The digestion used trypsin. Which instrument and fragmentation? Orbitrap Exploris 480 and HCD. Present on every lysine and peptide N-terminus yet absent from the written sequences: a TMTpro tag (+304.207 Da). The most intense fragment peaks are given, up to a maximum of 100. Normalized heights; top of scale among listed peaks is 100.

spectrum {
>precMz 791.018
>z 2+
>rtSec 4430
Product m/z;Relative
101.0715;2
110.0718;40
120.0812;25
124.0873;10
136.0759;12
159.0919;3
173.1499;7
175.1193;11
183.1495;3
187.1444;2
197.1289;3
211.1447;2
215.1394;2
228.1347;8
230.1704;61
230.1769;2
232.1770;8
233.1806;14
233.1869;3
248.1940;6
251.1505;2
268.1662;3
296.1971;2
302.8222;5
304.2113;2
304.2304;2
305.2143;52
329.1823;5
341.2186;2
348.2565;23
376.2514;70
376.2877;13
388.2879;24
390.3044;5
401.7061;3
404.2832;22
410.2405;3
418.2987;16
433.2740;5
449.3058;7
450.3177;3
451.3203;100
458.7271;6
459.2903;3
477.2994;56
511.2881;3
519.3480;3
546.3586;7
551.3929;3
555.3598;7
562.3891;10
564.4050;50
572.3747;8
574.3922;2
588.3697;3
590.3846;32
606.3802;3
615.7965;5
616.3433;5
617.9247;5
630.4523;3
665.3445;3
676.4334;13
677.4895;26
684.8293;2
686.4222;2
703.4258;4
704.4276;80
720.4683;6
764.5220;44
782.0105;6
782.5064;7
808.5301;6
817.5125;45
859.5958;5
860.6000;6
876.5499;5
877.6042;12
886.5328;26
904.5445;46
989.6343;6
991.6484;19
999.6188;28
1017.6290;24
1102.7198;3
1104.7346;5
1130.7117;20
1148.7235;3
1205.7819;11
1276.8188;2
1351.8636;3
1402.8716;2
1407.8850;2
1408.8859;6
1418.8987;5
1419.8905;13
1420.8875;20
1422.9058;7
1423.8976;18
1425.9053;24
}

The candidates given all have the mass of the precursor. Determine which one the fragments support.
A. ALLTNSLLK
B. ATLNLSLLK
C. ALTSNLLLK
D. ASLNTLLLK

Answer: B
Matched b and y ions: 10 for A, 16 for B, 10 for C and 8 for D.

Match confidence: 99%
Peaks accounted for:
187.1444  int TL-CO
197.1289  int TL-H2O
215.1394  int TL
228.1347  int LN
305.2143  whole tag
329.1823  int TLN
341.2186  int LNL
348.2565  a1+
376.2514  b1+
449.3058  a2+
451.3203  y1+
459.2903  b2-H2O+
477.2994  b2+
562.3891  a3+
564.4050  y2+
572.3747  b3-H2O+
590.3846  b3+
676.4334  a4+
677.4895  y3+
686.4222  b4-H2O+
704.4276  b4+
764.5220  y4+
782.0105  parent-H2O++
782.5064  parent-NH3++
817.5125  b5+
859.5958  y5-H2O+
876.5499  a6+
877.6042  y5+
886.5328  b6-H2O+
904.5445  b6+
989.6343  a7+
991.6484  y6+
999.6188  b7-H2O+
1017.6290  b7+
1102.7198  a8+
1104.7346  y7+
1130.7117  b8+
1205.7819  y8+